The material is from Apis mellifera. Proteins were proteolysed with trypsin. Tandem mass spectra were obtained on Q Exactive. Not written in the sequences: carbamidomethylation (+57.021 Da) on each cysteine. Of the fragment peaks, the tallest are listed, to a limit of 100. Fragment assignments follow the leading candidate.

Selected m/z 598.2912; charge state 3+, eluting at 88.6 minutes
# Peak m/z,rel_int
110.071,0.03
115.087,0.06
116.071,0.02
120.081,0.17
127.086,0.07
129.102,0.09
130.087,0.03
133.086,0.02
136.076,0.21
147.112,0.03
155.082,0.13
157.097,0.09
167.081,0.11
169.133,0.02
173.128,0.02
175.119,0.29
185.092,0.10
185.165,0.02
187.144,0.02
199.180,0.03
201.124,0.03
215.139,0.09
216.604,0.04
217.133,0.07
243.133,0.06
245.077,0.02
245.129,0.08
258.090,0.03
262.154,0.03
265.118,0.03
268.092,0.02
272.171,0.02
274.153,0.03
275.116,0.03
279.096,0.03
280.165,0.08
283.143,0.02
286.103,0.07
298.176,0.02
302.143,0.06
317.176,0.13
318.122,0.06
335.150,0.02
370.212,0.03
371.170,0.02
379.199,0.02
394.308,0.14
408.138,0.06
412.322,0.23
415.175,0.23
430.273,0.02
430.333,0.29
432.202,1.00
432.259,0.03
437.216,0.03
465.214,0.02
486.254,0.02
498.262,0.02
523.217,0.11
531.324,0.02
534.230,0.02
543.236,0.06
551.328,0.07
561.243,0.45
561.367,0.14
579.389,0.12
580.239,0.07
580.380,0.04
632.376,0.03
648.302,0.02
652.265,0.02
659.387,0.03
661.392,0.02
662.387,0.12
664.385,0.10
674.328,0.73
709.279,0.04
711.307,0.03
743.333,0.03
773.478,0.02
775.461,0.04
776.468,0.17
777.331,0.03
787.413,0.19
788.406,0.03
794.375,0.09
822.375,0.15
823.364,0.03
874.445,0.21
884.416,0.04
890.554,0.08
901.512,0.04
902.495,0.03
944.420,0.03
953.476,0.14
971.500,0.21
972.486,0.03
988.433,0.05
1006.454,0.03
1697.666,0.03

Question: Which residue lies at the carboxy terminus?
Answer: The residue is arginine (R).

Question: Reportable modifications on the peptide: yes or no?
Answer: None.

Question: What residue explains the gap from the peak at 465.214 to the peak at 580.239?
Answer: Gap: 115.025 | Match: aspartate (D) | Residue mass: 115.027

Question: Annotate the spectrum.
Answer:
175.119 y1
335.150 y2
432.202 y3
216.604 y3++
561.243 y4
674.328 y5
787.413 y6
874.445 y7
971.500 y8
486.254 y8++
155.082 b2
465.214 b4
580.239 b5
709.279 b6
822.375 b7
1006.454 b9
318.122 y2-NH3
415.175 y3-NH3
543.236 y4-H2O
953.476 y8-H2O
988.433 b9-H2O
127.086 a2
274.153 a3
437.216 a4
794.375 a7
157.097 internal PS-CO
167.081 internal PS-H2O
173.128 internal SI-CO
185.092 internal PS
201.124 internal SI
215.139 internal EI-CO
217.133 internal PF-CO
243.133 internal EI
245.077 internal DE
245.129 internal PF
258.090 internal PC
279.096 internal YD
280.165 internal IPS-H2O
298.176 internal IPS
408.138 internal YDE
523.217 internal PFYD
652.265 internal PFYDE
120.081 immonium F
136.076 immonium Y

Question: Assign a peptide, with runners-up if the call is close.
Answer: GPFYDEIPSILEPCR
Posterior probability: 99%
Alternatives: n/a

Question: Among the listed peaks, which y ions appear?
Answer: y1, y2, y3, y4, y5, y6, y7 and y8.

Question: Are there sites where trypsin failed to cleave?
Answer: Zero.

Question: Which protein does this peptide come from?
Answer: Mitochondrial-processing peptidase subunit beta (LOC410022, A0A7M7R5Y6), residues 252 to 266.